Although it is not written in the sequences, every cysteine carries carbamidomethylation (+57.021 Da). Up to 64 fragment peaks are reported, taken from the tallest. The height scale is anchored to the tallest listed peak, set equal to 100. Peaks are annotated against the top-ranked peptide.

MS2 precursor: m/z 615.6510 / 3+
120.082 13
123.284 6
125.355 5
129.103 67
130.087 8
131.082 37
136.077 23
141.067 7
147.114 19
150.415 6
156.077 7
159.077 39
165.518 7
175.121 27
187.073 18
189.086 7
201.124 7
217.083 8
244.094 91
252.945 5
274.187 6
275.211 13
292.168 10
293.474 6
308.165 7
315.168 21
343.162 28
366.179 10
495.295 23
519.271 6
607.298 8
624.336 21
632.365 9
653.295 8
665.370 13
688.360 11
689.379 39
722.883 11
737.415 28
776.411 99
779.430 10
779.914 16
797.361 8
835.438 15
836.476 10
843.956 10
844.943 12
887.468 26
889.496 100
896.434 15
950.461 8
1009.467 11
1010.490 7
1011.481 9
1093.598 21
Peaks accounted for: {"129.103": "y1-H2O", "130.087": "y1-NH3", "131.082": "a2", "136.077": "imm. Y", "141.067": "b2-H2O", "147.114": "y1", "159.077": "b2", "275.211": "y2", "366.179": "LDH internal", "495.295": "y4", "624.336": "y5", "653.295": "b6", "665.370": "y11²⁺", "722.883": "y12²⁺", "737.415": "y6", "779.430": "y13²⁺", "835.438": "y14-NH3²⁺", "843.956": "y14²⁺", "887.468": "y15²⁺", "1009.467": "b9", "1093.598": "y9"}
ID: ASELDHVQEVLEGYKK (very strong)
Calculated monoisotopic mass: 1843.9316 Da | Bonds covered: 13 of 15 | Observed mass: 1843.931 Da | Peptide ends: one end was not made by the enzyme | Residues whose order the peaks leave open: Q8-E9, G13-Y14

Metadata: Species of origin: Arabidopsis thaliana. The study asks how the Arabidopsis circadian clock keeps a near-24 h period across ambient temperatures, focusing on the clock repressors TOC1 and PRR5 and their temperature-dependent ubiquitination and degradation by the E3 ligase LKP2. The proteins were cleaved with trypsin. Spectra were recorded on Orbitrap Exploris 480 using HCD fragmentation.